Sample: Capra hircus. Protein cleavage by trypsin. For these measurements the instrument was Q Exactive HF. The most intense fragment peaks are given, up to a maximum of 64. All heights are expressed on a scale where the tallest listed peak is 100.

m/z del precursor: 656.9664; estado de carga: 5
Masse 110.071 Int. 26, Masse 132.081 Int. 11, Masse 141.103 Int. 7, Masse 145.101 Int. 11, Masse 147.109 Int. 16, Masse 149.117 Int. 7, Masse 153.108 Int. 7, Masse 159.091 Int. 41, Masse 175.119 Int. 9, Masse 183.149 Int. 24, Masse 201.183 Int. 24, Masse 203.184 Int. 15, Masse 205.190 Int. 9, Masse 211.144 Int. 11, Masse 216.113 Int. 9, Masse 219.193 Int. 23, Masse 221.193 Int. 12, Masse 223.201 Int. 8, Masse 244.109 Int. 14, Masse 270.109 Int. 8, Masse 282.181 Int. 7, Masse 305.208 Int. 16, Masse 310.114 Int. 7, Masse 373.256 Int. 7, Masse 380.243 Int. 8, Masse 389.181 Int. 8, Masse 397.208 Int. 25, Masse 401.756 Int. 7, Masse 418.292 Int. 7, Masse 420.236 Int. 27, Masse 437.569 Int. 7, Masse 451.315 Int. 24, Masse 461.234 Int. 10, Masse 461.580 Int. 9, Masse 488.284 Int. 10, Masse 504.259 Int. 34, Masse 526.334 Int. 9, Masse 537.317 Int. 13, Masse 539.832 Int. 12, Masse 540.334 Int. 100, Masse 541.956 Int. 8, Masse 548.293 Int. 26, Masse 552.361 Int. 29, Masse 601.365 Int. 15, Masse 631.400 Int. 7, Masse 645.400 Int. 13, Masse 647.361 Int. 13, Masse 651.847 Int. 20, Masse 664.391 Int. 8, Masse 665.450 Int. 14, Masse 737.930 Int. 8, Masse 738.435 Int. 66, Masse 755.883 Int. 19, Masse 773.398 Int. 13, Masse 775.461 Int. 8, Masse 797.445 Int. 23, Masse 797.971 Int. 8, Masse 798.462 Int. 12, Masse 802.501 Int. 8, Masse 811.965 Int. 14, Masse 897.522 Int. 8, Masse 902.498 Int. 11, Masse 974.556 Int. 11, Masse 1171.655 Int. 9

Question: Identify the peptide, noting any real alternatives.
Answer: (+304.21)-DQVK(+304.21)PIADFLGWNDVGDHLTK(+304.21) 0.99

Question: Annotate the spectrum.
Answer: y1 = 451.32, y2 = 552.36, y3 = 665.45, y4 = 802.50, y4^2 = 401.76, y6 = 974.56, y7^2 = 537.32, y9^2 = 651.85, y11^2 = 773.40, b1 = 420.24, b2 = 548.29, b3 = 647.36, b4^2 = 540.33, b6^2 = 645.40, b8^2 = 738.44, b9^2 = 811.97, int PI-CO = 183.15, int PI = 211.14, int GW-CO = 216.11, int GW = 244.11, int PIA = 282.18, int GDH = 310.11, int PIAD = 397.21, int FLGW = 504.26, H immonium = 110.07, W immonium = 159.09, intact tag = 305.21

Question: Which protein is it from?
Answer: Aminopeptidase (ENPEP, A0A452FFI8), residues 718 to 738.

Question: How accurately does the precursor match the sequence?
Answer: Referenced to the computed m/z of 656.9677, the error is -1.9 ppm.